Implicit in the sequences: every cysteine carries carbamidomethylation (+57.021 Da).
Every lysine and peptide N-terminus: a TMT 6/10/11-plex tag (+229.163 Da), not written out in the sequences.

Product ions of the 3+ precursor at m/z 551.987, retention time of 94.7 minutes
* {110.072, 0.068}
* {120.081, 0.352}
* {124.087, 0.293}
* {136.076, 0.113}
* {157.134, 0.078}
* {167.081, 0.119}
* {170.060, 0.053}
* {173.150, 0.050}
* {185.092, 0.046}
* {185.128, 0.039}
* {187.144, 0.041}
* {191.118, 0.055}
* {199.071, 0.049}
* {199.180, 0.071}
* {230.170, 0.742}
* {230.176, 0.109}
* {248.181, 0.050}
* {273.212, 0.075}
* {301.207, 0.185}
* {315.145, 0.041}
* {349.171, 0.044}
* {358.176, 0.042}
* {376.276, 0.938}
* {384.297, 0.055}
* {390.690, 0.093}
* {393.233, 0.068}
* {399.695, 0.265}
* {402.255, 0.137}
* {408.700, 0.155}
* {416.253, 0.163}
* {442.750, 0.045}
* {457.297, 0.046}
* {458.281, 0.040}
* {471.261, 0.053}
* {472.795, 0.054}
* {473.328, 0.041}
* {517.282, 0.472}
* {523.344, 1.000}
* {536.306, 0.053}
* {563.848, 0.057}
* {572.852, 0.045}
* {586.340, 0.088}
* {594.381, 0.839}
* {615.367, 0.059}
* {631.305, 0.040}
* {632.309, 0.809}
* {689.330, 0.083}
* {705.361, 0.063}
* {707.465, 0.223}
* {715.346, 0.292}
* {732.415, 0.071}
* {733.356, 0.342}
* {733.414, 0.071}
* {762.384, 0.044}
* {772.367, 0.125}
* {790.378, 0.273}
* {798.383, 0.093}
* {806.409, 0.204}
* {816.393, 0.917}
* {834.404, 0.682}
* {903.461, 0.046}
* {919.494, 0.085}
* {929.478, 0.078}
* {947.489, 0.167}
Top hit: ATDDTTLLAFK
ID confidence: very high, 99%
Modified residues: only the fixed ones; Formula: C69[13C]8H126N14[15N]2O23; Cleavages seen: 10 of 10; Protein match: Unconventional myosin-VIIb (MYO7B, Q6PIF6); Residues: 1514-1524; Taxon: Homo sapiens; Measured neutral mass: 1652.939 Da
Peak identities: 376.276 [y1]; 523.344 [y2]; 594.381 [y3]; 707.465 [y4]; 301.207 [b1]; 402.255 [b2]; 517.282 [b3]; 632.309 [b4]; 733.356 [b5]; 834.404 [b6]; 947.489 [b7]; 715.346 [b5-H2O]; 816.393 [b6-H2O]; 929.478 [b7-H2O]; 273.212 [a1]; 705.361 [a5]; 806.409 [a6]; 919.494 [a7]; 157.134 [internal LA-CO]; 185.128 [internal LA]; 120.081 [Imm-F]; 230.170 [whole tag]

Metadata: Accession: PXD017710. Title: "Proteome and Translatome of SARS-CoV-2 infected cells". The biological source of the sample is Homo sapiens. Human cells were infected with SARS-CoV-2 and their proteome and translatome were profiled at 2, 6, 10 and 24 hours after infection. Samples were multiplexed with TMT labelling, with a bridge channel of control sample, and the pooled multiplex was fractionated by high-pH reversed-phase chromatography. The sample: run type: fraction series; material: cells; fraction: 4. Proteins were proteolysed with trypsin. Run on Q Exactive HF, fragmented with HCD.